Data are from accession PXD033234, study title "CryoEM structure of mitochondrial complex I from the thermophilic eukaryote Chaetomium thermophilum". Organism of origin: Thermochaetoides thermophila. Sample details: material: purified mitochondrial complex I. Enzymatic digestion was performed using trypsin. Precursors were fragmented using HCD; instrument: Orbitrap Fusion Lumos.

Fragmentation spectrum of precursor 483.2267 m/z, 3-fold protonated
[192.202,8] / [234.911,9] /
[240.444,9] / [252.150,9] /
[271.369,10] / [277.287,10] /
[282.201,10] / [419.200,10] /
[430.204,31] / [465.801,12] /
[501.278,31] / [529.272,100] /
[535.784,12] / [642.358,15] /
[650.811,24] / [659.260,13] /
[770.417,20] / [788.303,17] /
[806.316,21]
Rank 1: RSEGVLGAKGDDDE
Confidence in the match: high
Modifications: none
Chemical formula: C57H94N18O26
Calculated monoisotopic mass: 1446.6587 Da
Mass error: -0.3 ppm
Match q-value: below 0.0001
Species: Chaetomium thermophilum
Order not shown by the fragments: R1-G4, G7-A8, K9-D11
Ions assigned: 430.204 [b4]; 501.278 [a5]; 529.272 [b5]; 535.784 [b11 2+]; 642.358 [b6]; 650.811 [b13 2+]; 770.417 [b8]; 788.303 [y8-H2O]; 806.316 [y8]